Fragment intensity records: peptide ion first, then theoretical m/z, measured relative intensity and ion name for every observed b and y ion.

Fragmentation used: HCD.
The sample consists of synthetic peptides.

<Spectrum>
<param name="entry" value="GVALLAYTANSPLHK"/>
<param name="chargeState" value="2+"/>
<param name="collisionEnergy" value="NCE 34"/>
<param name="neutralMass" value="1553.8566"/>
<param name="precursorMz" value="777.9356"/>
<mz>228.1343 1030.5316 1101.5687 341.2183 147.1128 494.3085 867.4683 157.0972 766.4206 1214.6528 284.1717 695.3835</mz>
<abundance>100.00 69.82 67.87 57.42 48.14 43.14 34.47 31.76 29.30 29.20 15.61 9.84</abundance>
<assignment>"b(3)" "y(9)" "y(10)" "b(4)" "y(1)" "y(4)" "y(8)" "b(2)" "y(7)" "y(11)" "y(2)" "y(6)"</assignment>
</Spectrum>

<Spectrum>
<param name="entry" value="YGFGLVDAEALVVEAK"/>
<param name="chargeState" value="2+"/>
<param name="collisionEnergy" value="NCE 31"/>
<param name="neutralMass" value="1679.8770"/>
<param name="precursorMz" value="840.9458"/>
<mz>1044.5571 1143.6256 446.2609 1313.7311 929.5302 538.2660 425.1819 858.4931 545.3293 729.4505 218.1499 221.0921 1256.7096 147.1128 658.4134 637.3344 368.1605 752.3614 1136.5623 1460.7996</mz>
<abundance>100.00 80.47 35.33 30.76 29.37 22.67 21.13 21.09 19.24 19.06 17.42 17.41 15.41 12.61 12.11 9.69 7.25 4.89 4.20 3.45</abundance>
<assignment>"y(10)" "y(11)" "y(4)" "y(13)" "y(9)" "b(5)" "b(4)" "y(8)" "y(5)" "y(7)" "y(2)" "b(2)" "y(12)" "y(1)" "y(6)" "b(6)" "b(3)" "b(7)" "b(11)" "y(14)"</assignment>
</Spectrum>

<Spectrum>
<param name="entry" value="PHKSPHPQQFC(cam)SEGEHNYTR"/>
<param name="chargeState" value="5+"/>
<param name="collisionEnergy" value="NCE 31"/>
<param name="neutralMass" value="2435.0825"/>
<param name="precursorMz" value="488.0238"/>
<mz>546.7389 519.2674 438.7016 592.8016 235.1190 455.2381 553.2729 626.7542 345.6695 690.3318 503.2229 876.3959 684.3576 342.6824 276.1666 175.1190 450.2459 346.5140 410.1908 672.8170 819.3744 303.8279 1092.4705 467.1947 363.2139 1005.4385 391.2088 700.2884 418.1719</mz>
<abundance>100.00 80.62 60.64 41.63 34.62 31.01 30.32 29.98 24.41 21.48 19.26 14.12 12.54 9.09 8.37 7.39 7.09 5.35 4.03 3.75 3.27 2.70 2.56 2.53 2.31 2.31 2.28 1.91 1.74</abundance>
<assignment>"y(9)++" "b(9)++" "y(7)++" "b(10)++" "b(2)" "b(8)++" "y(4)" "y(10)++" "y(5)++" "y(5)" "y(8)++" "y(7)" "b(6)" "b(6)++" "y(2)" "y(1)" "b(4)" "b(9)+++" "y(6)++" "b(11)++" "y(6)" "b(8)+++" "y(9)" "y(11)+++" "b(3)" "y(8)" "b(7)++" "y(11)++" "y(10)+++"</assignment>
</Spectrum>

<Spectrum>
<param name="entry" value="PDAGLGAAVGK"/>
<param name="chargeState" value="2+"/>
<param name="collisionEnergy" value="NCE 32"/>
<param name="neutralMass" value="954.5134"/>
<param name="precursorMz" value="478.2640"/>
<mz>213.0870 858.4680 743.4410 204.1343 502.2984 672.4039 147.1128 284.1241 303.2027 374.2398 341.1456 653.3253 615.3824 454.2296 582.2882 445.2769 511.2511</mz>
<abundance>100.00 91.46 74.32 65.67 58.94 43.99 38.79 36.65 30.18 23.51 21.92 19.98 17.44 11.00 10.31 7.49 3.72</abundance>
<assignment>"b(2)" "y(10)" "y(9)" "y(2)" "y(6)" "y(8)" "y(1)" "b(3)" "y(3)" "y(4)" "b(4)" "b(8)" "y(7)" "b(5)" "b(7)" "y(5)" "b(6)"</assignment>
</Spectrum>

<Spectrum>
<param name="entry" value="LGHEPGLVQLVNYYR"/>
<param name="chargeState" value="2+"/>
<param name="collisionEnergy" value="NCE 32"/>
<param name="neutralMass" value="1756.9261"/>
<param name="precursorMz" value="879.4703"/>
<mz>1321.7263 308.1717 437.2143 1450.7689 955.4996 1054.5680 615.2885 1224.6736 827.4410 661.3668 714.3569 794.4175 175.1190 704.3726 803.4410 338.1823 1167.6521 501.2456 534.2671 822.9283 591.2885 1044.5836 931.4996 725.8881 1143.6521 1257.6949 171.1128</mz>
<abundance>100.00 63.09 55.42 11.74 11.11 10.68 6.16 4.96 4.81 4.60 4.50 4.40 4.39 3.12 2.46 2.40 2.26 2.01 1.95 1.67 1.34 1.11 1.09 0.65 0.60 0.30 0.23</abundance>
<assignment>"y(11)" "b(3)" "b(4)" "y(12)" "y(7)" "y(8)" "y(4)" "y(10)" "y(6)" "y(11)++" "y(5)" "y(13)++" "y(1)" "b(7)" "b(8)" "y(2)" "y(9)" "y(3)" "b(5)" "y(14)++" "b(6)" "b(10)" "b(9)" "y(12)++" "b(11)" "b(12)" "b(2)"</assignment>
</Spectrum>